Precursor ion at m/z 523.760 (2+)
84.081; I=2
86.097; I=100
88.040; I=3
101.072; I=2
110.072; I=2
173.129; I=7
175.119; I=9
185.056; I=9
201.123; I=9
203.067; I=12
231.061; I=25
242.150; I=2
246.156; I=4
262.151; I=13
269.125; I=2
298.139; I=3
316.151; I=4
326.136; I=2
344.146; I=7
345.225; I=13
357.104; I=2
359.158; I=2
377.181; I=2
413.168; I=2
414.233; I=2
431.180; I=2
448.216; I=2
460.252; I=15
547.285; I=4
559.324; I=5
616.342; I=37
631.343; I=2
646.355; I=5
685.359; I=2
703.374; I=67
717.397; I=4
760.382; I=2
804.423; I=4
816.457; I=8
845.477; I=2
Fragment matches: {"175.119": "y1", "246.156": "y2", "345.225": "y3", "460.252": "y4", "559.324": "y5", "616.342": "y6", "703.374": "y7", "816.457": "y8", "231.061": "b2", "344.146": "b3", "431.180": "b4", "685.359": "y7-H2O", "326.136": "b3-H2O", "413.168": "b4-H2O", "88.040": "a1", "203.067": "a2", "316.151": "a3", "173.129": "internal LS-CO", "201.123": "internal LS", "359.158": "internal SGVD", "86.097": "Imm-L/I"}
Assignment: DDLSGVDVAR (confidence 99%)
PTMs: none | Molecular formula: C42H71N13O18 | Explained intensity: 84% | Bonds covered: 8 of 9 | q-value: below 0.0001 | Protein: Bifunctional aspartokinase/homoserine dehydrogenase (thrA, A0A6L9JP66) | Protein positions: 672-681 | Taxon: Photorhabdus laumondii | Measured neutral mass: 1045.505 Da | Residues the ladder does not order: none

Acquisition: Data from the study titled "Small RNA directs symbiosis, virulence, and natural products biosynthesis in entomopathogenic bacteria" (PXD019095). The sample comes from Photorhabdus laumondii. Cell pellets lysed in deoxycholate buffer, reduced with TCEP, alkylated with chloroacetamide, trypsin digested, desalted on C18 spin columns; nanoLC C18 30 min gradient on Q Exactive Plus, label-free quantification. The protease used was trypsin.